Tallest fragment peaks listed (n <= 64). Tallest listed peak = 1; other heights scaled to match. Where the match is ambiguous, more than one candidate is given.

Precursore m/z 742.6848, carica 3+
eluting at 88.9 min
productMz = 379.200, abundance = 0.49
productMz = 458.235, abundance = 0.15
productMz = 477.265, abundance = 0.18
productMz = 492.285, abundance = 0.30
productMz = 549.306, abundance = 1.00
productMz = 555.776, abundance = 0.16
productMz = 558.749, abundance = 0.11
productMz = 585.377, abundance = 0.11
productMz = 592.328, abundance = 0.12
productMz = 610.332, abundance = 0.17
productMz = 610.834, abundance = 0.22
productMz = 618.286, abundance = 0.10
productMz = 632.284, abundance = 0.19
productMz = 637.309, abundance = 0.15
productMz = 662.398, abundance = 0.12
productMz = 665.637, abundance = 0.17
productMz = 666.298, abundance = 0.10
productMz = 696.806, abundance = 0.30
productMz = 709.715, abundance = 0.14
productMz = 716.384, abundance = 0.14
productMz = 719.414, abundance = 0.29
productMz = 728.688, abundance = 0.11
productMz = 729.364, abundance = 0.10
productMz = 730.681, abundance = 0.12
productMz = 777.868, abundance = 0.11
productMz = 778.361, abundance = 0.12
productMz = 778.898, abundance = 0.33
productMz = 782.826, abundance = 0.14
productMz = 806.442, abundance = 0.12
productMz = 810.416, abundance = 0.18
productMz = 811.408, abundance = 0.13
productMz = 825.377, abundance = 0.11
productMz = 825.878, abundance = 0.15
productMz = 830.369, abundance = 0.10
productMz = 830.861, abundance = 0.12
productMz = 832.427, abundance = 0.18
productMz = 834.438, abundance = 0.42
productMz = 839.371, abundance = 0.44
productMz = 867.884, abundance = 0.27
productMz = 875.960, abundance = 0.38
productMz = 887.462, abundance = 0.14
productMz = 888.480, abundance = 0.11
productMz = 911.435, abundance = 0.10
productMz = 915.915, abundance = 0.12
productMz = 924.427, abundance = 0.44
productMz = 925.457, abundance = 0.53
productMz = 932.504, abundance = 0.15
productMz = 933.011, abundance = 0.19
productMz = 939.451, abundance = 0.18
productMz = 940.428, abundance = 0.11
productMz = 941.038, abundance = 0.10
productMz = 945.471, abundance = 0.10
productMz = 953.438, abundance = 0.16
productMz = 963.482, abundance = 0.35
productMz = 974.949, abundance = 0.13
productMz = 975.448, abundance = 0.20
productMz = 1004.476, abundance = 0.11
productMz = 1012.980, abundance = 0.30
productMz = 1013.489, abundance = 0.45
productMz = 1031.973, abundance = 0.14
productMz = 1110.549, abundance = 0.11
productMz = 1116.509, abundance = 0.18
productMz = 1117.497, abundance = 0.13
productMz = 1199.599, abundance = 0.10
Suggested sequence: NSFSKPYEYFEDGLGLTMK
Conf.: 99%
Backbone bonds with an ion: 12 of 18; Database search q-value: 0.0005; Order not shown by the fragments: N1-S2, S4-E8, M18-K19
Peak assignments: 379.20 is y3+, 492.29 is y4+, 549.31 is y5+, 662.40 is y6+, 719.41 is y7+, 834.44 is y8+, 963.48 is y9+, 1110.55 is y10+, 555.78 is y10++, 637.31 is y11++, 939.45 is y16++, 1012.98 is y17++, 953.44 is b8+, 1116.51 is b9+, 558.75 is b9++, 632.28 is b10++, 696.81 is b11++, 782.83 is b13++, 839.37 is b14++, 867.88 is b15++, 924.43 is b16++, 974.95 is b17++, 945.47 is y9-H2O+, 1004.48 is y17-NH3++, 830.37 is b14-H2O++, 830.86 is b14-NH3++, 915.92 is b16-NH3++, 1031.97 is b18-NH3++, 975.45 is b17++ isotope, 1013.49 is y17++ isotope

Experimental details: Protease used: trypsin. Mass spectrometer: LTQ Orbitrap Velos. Fragmentation method: CID.